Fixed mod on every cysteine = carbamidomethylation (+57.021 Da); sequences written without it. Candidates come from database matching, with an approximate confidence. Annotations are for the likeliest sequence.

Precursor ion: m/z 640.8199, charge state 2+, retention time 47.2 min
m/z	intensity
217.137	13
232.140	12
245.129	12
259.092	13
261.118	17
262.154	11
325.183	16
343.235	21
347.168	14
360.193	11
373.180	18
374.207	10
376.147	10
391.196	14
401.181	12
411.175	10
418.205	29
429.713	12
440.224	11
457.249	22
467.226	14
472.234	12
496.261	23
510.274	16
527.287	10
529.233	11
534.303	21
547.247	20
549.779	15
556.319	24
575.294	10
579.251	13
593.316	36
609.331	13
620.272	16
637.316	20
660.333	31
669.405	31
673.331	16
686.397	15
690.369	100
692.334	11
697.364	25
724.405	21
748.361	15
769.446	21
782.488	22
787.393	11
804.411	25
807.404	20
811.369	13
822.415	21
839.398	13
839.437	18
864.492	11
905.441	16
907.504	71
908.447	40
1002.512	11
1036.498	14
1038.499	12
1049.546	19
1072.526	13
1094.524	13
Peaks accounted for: y2 +GR (232.140) | y3 +N[Deamidated] (347.168) | y4 +A (418.205) | y5 +E (547.247) | y6 +L (660.333) | y7 +F (807.404) | y8 +T (908.447) | y9 +Q (1036.498) | y10(2+) +L (575.294) | b2 +ML (245.129) | y4-NH3 (401.181) | y5-H2O (529.233) | a2 (217.137)
Interpretation: MLQTFLEAN[Deamidated]GR, probability 0.98
Theoretical neutral mass: 1279.6231 Da
Bonds covered: 9 of 10
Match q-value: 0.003
Observed mass: 1279.625 Da
Order not fixed by the main ion series: G10-R11

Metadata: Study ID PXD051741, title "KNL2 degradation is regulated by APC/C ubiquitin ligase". Biological source: Arabidopsis thaliana. Sample details: extract: IgG bead affinity purification, in-gel tryptic digest. Proteolysis was carried out with trypsin. These spectra were measured on maXis.